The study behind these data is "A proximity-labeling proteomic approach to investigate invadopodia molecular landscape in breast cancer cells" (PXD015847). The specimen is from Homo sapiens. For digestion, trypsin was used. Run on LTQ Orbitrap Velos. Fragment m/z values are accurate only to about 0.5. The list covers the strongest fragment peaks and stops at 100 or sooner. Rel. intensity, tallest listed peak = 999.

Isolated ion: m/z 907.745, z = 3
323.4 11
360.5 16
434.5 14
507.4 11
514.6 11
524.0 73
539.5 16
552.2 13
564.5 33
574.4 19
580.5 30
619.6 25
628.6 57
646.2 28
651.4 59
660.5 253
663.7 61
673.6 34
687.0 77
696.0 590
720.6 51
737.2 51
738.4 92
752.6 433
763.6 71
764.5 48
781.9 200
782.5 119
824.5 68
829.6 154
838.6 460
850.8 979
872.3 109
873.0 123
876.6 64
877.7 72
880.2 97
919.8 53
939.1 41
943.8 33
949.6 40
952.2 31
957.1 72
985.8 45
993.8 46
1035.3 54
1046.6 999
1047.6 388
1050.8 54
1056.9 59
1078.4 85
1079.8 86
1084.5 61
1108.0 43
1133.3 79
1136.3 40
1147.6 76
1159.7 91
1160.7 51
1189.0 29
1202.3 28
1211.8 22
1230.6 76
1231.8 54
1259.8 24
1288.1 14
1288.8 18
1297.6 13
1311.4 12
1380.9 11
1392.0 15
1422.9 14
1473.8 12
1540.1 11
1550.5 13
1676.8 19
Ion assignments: -
Match: none found